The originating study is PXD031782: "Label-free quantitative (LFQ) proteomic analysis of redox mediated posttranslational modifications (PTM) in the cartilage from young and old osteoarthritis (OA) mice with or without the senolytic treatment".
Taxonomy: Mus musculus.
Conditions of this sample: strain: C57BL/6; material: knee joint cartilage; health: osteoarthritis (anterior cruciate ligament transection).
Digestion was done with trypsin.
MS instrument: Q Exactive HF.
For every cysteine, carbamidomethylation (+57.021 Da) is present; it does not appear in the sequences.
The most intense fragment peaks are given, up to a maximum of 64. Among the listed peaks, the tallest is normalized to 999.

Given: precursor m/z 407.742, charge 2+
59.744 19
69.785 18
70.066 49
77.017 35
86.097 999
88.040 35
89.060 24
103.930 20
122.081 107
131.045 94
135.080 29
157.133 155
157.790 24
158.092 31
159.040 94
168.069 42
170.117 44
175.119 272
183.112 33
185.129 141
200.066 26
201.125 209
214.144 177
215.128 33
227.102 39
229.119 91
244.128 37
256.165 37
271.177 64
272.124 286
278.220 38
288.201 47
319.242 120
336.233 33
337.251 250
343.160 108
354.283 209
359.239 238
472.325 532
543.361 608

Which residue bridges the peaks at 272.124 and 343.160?
The separation is 71.036, consistent with alanine (A) at residue mass 71.037.

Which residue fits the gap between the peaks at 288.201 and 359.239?
The observed gap, 71.038, agrees with the residue mass of alanine (A), 71.037.

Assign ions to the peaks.
y1 +R	175.119
y2 +I	288.201
y3 +A	359.239
y4 +L	472.325
y5 +A	543.361
b1 +[+43.0058]-D	159.040
b2 +L	272.124
b3 +A	343.160
y1-NH3	158.092
y2-NH3	271.177
a1	131.045
a2	244.128
internal-LA-CO	157.133
internal-LA	185.129
internal-ALA	256.165
imm(L/I)	86.097
imm(D)	88.040

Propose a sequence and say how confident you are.
[+43.0058]-DLALAIR
Confidence: probable, 85%
Runners-up: none of these (outside chance, 15%)

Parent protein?
Macrophage-capping protein (Capg, P24452), residues 194 to 200; number of other genes with the same peptide: 1.

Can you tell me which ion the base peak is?
mz=86.097; ion=imm(L/I); description=the immonium ion of leucine or isoleucine